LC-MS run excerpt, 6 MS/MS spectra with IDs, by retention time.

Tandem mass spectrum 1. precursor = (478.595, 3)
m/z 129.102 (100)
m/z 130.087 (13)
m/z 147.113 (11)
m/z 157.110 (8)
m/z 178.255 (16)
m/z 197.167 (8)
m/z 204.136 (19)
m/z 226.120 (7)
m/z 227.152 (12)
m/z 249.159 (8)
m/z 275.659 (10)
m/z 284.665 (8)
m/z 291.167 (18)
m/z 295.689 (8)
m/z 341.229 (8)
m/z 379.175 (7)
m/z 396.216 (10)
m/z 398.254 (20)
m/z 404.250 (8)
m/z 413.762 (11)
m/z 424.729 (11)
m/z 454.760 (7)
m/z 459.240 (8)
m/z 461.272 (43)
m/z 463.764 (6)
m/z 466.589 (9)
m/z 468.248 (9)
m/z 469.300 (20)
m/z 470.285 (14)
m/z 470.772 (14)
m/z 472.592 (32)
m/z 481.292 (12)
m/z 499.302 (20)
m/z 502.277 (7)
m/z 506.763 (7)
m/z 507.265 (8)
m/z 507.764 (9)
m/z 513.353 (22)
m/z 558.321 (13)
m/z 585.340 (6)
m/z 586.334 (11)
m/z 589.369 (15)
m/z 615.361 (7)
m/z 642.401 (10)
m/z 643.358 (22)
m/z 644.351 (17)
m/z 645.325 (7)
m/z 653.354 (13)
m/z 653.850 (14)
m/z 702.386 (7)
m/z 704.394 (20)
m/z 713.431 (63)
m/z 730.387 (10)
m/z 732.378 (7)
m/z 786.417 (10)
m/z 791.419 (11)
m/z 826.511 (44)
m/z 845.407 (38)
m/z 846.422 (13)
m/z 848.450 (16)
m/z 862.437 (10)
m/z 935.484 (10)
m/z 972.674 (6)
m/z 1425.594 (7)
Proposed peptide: RLAGTSGSDKGLSGK
Confidence: 99%
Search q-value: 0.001
Protein: Thymocyte nuclear protein 1 (THYN1, Q9P016)
Organism: Homo sapiens
Peaks accounted for:
129.10	y1-18
130.09	y1-17
147.11	y1
204.14	y2
284.67	b6-18^2+
291.17	y3
341.23	b3
396.22	y8^2+
398.25	b4
404.25	y4
424.73	y9^2+
459.24	y10-18^2+
461.27	y5
468.25	y10^2+
472.59	p-18^3+
481.29	b5-18
499.30	b5
506.76	b11-18^2+
507.27	b11-18^2+ 13C
507.76	b11-18^2+ 13C2
586.33	b6
589.37	y6
615.36	a7
643.36	b7
704.39	y7
730.39	b8
791.42	y8
845.41	b9
848.45	y9
935.48	y10

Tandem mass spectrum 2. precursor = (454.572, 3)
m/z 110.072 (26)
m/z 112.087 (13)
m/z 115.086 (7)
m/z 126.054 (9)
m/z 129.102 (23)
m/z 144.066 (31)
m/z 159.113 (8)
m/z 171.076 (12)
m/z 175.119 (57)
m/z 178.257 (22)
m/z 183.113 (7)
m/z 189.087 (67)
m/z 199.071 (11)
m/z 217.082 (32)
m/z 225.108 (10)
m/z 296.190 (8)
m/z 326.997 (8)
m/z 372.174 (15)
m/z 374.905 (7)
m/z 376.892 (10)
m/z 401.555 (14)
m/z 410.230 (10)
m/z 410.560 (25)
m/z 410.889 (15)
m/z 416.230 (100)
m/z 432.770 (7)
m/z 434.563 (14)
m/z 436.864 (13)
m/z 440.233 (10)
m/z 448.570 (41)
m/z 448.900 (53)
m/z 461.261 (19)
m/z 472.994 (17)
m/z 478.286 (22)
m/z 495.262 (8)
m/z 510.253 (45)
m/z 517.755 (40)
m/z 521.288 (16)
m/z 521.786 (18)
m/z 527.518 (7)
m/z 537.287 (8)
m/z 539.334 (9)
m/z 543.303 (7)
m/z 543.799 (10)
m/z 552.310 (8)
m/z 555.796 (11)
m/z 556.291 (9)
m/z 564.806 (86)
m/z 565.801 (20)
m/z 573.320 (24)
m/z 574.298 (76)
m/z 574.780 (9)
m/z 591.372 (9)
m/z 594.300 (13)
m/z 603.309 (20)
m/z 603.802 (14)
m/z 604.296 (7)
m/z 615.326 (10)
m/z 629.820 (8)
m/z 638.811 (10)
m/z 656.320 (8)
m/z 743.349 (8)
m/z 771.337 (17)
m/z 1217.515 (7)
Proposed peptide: DTSSRSHIFRR
Confidence: 90%
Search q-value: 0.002
Protein: E3 ubiquitin-protein ligase MARCHF7 (MARCHF7, Q9H992)
Organism: Homo sapiens
Peaks accounted for:
110.07	H immonium
112.09	R-17 immonium
175.12	y1
189.09	a2
199.07	b2-18
217.08	b2
296.19	y4^2+
416.23	y10^3+
448.57	p-18^3+
448.90	p-17^3+
461.26	y3-17
478.29	y3
521.29	y8-17^2+
521.79	y8-17^2+ 13C
564.81	y9-17^2+
573.32	y9^2+
591.37	y4
594.30	b10^2+
615.33	y10-17^2+
771.34	b7

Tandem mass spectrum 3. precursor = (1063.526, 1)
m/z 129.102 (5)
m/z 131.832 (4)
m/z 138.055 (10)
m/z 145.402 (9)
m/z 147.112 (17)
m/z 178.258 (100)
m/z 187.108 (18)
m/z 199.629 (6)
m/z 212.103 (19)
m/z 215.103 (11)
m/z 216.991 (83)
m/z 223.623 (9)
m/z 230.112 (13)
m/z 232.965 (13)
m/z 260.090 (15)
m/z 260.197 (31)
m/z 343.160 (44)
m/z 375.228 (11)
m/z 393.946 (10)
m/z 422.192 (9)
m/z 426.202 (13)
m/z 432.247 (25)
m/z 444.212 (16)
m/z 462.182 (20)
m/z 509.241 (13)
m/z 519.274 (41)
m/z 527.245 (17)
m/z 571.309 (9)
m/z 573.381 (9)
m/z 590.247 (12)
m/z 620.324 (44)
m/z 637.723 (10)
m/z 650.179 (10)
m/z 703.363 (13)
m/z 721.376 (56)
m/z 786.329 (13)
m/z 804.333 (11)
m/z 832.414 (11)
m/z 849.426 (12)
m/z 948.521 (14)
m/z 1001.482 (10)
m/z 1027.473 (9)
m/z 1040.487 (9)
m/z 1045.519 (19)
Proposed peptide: DVQTTSGDLK
Confidence: 99%
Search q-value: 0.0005
Protein: Mitochondrial nucleoid-associated protein 1 (MTNAP1, Q9BSJ5)
Organism: Homo sapiens
Peaks accounted for:
129.10	y1-18
147.11	y1
187.11	a2
212.10	int(QT-18)
215.10	b2
230.11	int(QT)
260.09	int(SGD)
260.20	y2
343.16	b3
375.23	y3
432.25	y4
444.21	b4
519.27	y5
527.25	b5-18
620.32	y6
703.36	y7-18
721.38	y7
786.33	b8-18
804.33	b8
832.41	y8-17
849.43	y8
1045.52	p-18

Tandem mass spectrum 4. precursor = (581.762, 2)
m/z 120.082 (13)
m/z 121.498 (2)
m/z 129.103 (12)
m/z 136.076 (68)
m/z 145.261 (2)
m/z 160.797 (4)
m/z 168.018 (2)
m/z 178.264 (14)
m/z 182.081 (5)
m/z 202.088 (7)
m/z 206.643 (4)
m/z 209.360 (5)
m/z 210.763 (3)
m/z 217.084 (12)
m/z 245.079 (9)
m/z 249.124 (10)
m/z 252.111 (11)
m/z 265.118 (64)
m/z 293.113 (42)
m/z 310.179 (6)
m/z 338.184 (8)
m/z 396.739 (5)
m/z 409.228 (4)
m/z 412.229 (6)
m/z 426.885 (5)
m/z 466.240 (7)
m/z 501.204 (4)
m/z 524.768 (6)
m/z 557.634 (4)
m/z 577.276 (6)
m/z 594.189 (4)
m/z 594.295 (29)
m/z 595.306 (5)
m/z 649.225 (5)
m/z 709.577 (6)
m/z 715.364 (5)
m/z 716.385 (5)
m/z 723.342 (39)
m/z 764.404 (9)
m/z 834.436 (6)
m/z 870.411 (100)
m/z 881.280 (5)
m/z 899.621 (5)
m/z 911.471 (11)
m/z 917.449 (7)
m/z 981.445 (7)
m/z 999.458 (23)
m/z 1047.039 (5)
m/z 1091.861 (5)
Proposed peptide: YEFEQQRY
Confidence: 99%
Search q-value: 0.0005
Protein: NAD kinase 2, mitochondrial (NADK2, Q4G0N4)
Organism: Homo sapiens
Peaks accounted for:
120.08	F immonium
136.08	Y immonium
182.08	y1
265.12	a2
293.11	b2
338.18	y2
466.24	y3
577.28	y4-17
594.30	y4
723.34	y5
870.41	y6
981.45	b7
999.46	y7

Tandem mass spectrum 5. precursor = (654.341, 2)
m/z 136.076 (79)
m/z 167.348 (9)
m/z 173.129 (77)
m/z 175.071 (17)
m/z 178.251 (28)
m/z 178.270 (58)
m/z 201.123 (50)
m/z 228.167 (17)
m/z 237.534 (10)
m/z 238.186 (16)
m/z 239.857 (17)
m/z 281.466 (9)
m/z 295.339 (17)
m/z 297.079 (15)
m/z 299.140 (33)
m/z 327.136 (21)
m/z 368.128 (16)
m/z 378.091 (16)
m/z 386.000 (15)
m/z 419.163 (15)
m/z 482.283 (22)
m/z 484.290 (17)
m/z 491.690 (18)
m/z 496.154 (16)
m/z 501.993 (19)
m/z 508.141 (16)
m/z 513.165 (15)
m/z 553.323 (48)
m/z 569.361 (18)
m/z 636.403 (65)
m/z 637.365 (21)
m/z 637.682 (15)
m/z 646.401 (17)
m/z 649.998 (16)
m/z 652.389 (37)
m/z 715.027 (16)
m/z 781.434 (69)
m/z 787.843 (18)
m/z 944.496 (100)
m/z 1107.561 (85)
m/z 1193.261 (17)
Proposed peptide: TVYYEVAGHLR
Confidence: 99%
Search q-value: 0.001
Protein: Nuclear pore membrane glycoprotein 210 (NUP210, Q8TEM1)
Organism: Homo sapiens
Peaks accounted for:
136.08	Y immonium
173.13	a2
201.12	b2
299.14	int(YY-28)
327.14	int(YY)
482.28	y4
553.32	y5
652.39	y6
781.43	y7
944.50	y8
1107.56	y9

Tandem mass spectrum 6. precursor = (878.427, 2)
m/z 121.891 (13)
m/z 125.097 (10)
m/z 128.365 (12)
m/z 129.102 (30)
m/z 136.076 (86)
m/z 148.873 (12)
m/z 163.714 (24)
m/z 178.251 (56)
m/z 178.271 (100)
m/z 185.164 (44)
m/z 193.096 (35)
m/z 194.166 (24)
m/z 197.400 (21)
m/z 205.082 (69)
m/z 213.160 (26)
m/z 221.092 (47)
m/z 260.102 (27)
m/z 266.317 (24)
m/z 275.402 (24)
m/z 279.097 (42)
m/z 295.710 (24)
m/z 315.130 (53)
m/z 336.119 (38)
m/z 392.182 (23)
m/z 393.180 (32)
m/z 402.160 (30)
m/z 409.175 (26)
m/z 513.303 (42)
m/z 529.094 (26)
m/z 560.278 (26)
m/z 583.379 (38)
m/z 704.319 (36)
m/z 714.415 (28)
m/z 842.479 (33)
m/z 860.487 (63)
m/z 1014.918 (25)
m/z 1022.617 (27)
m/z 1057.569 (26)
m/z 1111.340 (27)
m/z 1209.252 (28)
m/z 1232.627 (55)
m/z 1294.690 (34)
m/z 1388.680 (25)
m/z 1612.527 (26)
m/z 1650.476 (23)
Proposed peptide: IVEKIMQSSSEVGYDA
Confidence: 90%
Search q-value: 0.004
Protein: 60 kDa heat shock protein, mitochondrial (HSPD1, P10809)
Organism: Homo sapiens
Peaks accounted for:
136.08	Y immonium
185.16	a2
205.08	y2
213.16	b2
336.12	int(GYD)
583.38	b5
714.42	b6
842.48	b7
1232.63	b11

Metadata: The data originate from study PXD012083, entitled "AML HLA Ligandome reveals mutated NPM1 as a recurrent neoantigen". Derived from Homo sapiens. Digestion enzyme: none used. Spectra were acquired by HCD fragmentation.